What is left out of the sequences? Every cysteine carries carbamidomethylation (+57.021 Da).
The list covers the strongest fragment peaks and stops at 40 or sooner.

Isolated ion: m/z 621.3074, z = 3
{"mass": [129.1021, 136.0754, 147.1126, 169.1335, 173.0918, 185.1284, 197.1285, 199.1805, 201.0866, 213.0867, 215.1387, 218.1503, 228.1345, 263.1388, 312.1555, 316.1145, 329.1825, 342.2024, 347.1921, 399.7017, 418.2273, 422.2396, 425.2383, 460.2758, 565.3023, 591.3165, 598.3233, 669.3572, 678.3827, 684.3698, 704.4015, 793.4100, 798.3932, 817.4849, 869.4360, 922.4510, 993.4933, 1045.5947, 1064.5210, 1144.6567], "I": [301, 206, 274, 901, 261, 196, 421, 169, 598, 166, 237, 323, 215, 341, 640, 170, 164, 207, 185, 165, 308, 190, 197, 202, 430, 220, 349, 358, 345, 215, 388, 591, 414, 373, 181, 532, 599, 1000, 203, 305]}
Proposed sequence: VQGAELAEAAEDLFAEAK
Probability: 0.99
Formula: C81H128N20O30; Theoretical neutral mass: 1860.9105 Da; Precursor mass error: -5.4 ppm; Bond coverage: 13 of 17; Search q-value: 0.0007; Neutral mass: 1860.900 Da; Order taken from the database: V1-Q2, G3-L6
Peaks accounted for:
y1-H2O+: 129.1021
y1+: 147.1126
internal AE-CO: 173.0918
internal LA: 185.1284
internal AE: 201.0866
y2+: 218.1503
b2+: 228.1345
internal AED: 316.1145
y3-H2O+: 329.1825
y3+: 347.1921
y4+: 418.2273
y5+: 565.3023
b6+: 598.3233
b7+: 669.3572
y6+: 678.3827
y7+: 793.4100
b8+: 798.3932
b9+: 869.4360
y8+: 922.4510
y9+: 993.4933
y10+: 1064.5210

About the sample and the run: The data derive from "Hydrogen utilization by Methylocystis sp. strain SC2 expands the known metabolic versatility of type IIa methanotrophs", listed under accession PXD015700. Sample species: Methylocystis hydrogenophila. Conditions of this sample: strain: SC2; material: cells. The protease here was trypsin. The instrument was Q Exactive.